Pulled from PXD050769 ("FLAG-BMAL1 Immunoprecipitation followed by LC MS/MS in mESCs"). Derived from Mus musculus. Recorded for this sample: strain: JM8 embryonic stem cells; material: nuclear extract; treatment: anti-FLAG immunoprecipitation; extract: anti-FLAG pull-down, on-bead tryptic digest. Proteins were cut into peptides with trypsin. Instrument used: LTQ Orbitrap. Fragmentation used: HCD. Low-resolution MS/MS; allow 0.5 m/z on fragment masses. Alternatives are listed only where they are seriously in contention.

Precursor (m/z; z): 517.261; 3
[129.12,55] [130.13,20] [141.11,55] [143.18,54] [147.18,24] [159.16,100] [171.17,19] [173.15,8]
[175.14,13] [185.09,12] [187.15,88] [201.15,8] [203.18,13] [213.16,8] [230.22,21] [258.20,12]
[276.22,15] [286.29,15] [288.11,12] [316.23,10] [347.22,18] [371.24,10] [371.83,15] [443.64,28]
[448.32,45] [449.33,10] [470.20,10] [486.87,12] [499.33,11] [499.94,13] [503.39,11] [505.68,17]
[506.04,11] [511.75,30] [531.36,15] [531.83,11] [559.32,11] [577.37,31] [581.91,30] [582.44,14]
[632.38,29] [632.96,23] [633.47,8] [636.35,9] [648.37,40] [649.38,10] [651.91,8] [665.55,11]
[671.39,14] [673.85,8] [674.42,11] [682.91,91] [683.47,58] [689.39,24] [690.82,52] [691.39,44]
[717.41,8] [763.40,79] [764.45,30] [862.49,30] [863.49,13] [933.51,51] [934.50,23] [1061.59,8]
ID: GISLNM(+15.99)EQWSQLK (confidence 0.45)
Observed mass: 1548.761 Da
Explained peaks:
y1 147.18
y11²⁺ 690.82
b2 171.17
b3 258.20
b4 371.24
b6 632.38
y1-H2O 129.12
a2 143.18
a3 230.22
imm. W 159.16